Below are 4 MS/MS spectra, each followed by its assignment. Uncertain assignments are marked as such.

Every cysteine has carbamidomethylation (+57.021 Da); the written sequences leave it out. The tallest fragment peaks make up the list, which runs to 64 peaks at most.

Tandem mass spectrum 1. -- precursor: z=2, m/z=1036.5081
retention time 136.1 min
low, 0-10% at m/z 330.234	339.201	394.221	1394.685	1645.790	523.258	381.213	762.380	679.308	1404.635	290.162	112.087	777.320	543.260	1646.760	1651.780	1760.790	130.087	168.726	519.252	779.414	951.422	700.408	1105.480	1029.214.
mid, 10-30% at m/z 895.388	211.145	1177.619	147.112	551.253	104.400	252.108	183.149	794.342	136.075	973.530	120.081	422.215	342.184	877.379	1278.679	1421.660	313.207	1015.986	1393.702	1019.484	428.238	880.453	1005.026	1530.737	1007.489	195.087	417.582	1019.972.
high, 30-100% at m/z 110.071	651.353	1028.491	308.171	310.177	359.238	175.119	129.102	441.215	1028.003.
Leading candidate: LGHNEQDTPSLTQPLMYK, near certain, 99%
PTMs: none | Elemental formula: C90H142N24O30S | Explained intensity: 65% | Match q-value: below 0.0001 | Protein match: oxoglutarate dehydrogenase (succinyl-transferring) (sucA, A0ABR4RIU2) | Stretches of unproven order: L1-H3, P9-L11, P14-L15
Fragment assignments:
y1	147.112
y2	310.177
y3	441.215
y5	651.353
y6	779.414
y7	880.453
y10	1177.619
y11	1278.679
y12	1393.702
b3	308.171
b4	422.215
b5	551.253
b6	679.308
b7	794.342
b8	895.388
b13	1421.660
y1-H2O	129.102
y1-NH3	130.087
y6-NH3	762.380
b3-H2O	290.162
b7-NH3	777.320
b8-H2O	877.379
b13-NH3	1404.635
a4	394.221
a5	523.258
prec-NH3²⁺	1028.003
internal PL-CO	183.149
internal GH	195.087
internal PL	211.145
internal HN	252.108
internal QPL	339.201
internal PLM	342.184
imm. H	110.071
imm. Y	136.075

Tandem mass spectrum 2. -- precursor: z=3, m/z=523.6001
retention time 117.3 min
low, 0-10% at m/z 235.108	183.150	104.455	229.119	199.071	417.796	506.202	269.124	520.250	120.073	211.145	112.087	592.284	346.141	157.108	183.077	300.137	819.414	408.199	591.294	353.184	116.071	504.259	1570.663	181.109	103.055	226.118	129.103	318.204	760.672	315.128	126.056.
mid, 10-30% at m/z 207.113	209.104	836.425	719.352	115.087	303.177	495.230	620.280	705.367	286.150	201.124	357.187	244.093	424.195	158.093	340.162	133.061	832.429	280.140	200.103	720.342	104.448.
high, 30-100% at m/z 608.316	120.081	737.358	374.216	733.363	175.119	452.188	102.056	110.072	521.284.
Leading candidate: DQAHAPIVESFAQR, near certain, 99%
PTMs: none | Elemental formula: C68H105N21O22 | Explained intensity: 83% | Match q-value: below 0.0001 | Protein match: oxoglutarate dehydrogenase (succinyl-transferring) (sucA, A0ABR4RIU2) | Stretches of unproven order: D1-Q2, A5-P6
Fragment assignments:
y1	175.119
y2	303.177
y3	374.216
y4	521.284
y5	608.316
y6	737.358
y7	836.425
b2	244.093
b3	315.128
b4	452.188
b6	620.280
b7	733.363
b8	832.429
y1-H2O	157.108
y1-NH3	158.093
y2-NH3	286.150
y3-NH3	357.187
y4-NH3	504.259
y5-NH3	591.294
y6-H2O	719.352
b5-NH3	506.202
a4	424.195
a6	592.284
a7	705.367
internal AH-CO	181.109
internal PI-CO	183.150
internal QA	200.103
internal VE-CO	201.124
internal SF-CO	207.113
internal AH	209.104
internal PI	211.145
internal VE	229.119
internal SF	235.108
internal AHA	280.140
internal QAHA	408.199
imm. E	102.056
imm. H	110.072
imm. R-NH3	112.087
imm. F	120.081

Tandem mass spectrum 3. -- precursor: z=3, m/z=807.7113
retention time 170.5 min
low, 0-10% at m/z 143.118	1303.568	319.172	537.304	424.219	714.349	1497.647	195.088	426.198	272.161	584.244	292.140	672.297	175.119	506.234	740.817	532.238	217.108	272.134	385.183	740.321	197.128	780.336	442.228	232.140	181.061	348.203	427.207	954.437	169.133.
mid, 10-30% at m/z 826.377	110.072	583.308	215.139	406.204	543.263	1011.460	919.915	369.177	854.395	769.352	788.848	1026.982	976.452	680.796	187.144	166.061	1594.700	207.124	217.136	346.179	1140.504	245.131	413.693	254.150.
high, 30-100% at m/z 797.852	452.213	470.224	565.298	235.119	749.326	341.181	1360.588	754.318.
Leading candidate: (-17.03)-QSGLTLMLPHGYEGQGPEHSSGR, near certain, 99%
PTMs: cyclisation to pyroglutamate on the N-terminus | Elemental formula: C103H157N31O35S | Explained intensity: 91% | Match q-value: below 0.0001 | Protein match: oxoglutarate dehydrogenase (succinyl-transferring) (sucA, A0ABR4RIU2) | Stretches of unproven order: Q1-L4, P17-E18
Fragment assignments:
y1	175.119
y2	232.140
y3	319.172
y4	406.204
y5	543.263
y5²⁺	272.134
y7	769.352
y7²⁺	385.183
y8	826.377
y8²⁺	413.693
y9	954.437
y10	1011.460
y10²⁺	506.234
y11	1140.504
y12	1303.568
y13	1360.588
y13²⁺	680.796
y14	1497.647
y14²⁺	749.326
y15	1594.700
y15²⁺	797.852
y16²⁺	854.395
y17²⁺	919.915
y18²⁺	976.452
y19²⁺	1026.982
b4	369.177
b5	470.224
b6	583.308
b7	714.349
y14-H2O²⁺	740.321
y14-NH3²⁺	740.817
y15-H2O²⁺	788.848
b2-H2O	181.061
b5-H2O	452.213
b6-H2O	565.298
a4	341.181
a5	442.228
internal LT-CO	187.144
internal HG	195.088
internal LT-H2O	197.128
internal PH-CO	207.124
internal LT	215.139
internal LM-CO	217.136
internal PH	235.119
internal LM	245.131
internal GLT-H2O	254.150
internal GLT	272.161
internal PHG	292.140
internal TLM	346.179
internal LPH	348.203
internal PHGYE	584.244
imm. H	110.072

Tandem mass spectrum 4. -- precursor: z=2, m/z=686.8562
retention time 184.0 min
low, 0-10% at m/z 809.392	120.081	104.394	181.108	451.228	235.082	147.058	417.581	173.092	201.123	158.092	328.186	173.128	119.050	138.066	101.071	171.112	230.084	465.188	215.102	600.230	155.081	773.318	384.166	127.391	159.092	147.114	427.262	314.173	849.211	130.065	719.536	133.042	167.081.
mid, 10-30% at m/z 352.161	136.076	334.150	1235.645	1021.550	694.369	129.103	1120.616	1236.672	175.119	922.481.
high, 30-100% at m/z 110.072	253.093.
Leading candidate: HDVVIDIVCFR, toss-up, 50% / HDVVLDIVCFR, toss-up, 50%
Fragment assignments, taking the likeliest candidate:
y1	175.119
y5	694.369
y6	809.392
y7	922.481
y8	1021.550
y9	1120.616
y10	1235.645
b2	253.093
b3	352.161
b4	451.228
y1-NH3	158.092
y3-NH3	465.188
b2-H2O	235.082
b3-H2O	334.150
internal DV	215.102
internal DVV	314.173
internal VID	328.186
imm. H	110.072
imm. F	120.081
imm. C(cam)	133.042

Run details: Material from Bordetella bronchiseptica was analysed. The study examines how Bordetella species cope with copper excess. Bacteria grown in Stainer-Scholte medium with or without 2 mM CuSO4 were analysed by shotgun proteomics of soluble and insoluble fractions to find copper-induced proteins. The proteins were cleaved with trypsin. Measured on Q Exactive.